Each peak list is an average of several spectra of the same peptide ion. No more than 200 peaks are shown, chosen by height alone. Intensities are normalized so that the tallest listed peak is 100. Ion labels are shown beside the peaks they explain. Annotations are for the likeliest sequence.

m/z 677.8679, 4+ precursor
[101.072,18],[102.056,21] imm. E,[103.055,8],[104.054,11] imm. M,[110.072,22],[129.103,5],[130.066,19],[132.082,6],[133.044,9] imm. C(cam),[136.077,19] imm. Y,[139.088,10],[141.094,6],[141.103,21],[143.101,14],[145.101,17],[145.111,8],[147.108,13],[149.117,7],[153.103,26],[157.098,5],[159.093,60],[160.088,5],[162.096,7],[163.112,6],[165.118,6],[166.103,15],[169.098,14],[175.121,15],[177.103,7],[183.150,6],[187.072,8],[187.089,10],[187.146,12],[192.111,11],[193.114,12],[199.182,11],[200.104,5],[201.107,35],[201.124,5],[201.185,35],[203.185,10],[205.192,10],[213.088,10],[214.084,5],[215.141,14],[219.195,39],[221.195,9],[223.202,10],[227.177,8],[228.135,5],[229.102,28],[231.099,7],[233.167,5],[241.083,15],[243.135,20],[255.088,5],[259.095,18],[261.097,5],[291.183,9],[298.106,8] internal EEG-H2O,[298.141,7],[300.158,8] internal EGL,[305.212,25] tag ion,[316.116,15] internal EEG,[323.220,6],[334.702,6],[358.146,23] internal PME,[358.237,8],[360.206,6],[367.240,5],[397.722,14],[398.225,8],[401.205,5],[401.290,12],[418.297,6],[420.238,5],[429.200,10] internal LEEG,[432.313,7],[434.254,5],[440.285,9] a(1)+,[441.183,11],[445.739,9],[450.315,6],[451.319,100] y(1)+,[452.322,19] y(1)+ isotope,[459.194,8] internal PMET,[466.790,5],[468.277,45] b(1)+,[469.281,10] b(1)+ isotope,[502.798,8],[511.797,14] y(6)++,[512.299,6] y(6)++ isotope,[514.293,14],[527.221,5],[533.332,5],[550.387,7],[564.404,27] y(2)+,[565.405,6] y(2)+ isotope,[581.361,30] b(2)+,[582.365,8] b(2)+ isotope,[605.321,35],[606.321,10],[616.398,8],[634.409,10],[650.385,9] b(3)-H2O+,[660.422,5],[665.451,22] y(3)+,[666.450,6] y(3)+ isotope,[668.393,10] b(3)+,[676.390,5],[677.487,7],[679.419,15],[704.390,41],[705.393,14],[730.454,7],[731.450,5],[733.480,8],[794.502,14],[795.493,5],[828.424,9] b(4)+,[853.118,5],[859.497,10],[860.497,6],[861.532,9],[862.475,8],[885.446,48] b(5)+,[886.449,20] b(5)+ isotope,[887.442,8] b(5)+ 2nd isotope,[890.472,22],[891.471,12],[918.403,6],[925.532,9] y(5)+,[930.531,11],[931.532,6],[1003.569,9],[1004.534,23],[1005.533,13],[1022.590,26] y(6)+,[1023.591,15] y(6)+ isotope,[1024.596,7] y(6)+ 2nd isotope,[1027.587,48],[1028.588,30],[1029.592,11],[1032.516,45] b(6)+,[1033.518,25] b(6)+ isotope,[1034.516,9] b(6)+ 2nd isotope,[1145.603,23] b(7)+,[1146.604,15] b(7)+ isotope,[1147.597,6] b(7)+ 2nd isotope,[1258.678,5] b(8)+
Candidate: (+304.21)-YLSC(+57.02)GFILEEGLPMETLK(+304.21)
Chance of being right: 0.99
Close rivals: none in contention
Modifications: an iTRAQ 8-plex tag on the N-terminus, carbamidomethylation on C4 and an iTRAQ 8-plex tag on K18 | Elemental formula: C109[13C]14H198N26[15N]2O35S2 | Calculated mass: 2707.4426 Da | Matched intensity: 36% | Backbone bonds with an ion: 13 of 17 | Protein match: Carbamoyl dehydratase HypE (hypE, P24193) | Taxon: Escherichia coli | Order taken from the database: E9-L12, M14-E15

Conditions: The material is from Escherichia coli. Fragmentation was carried out by HCD.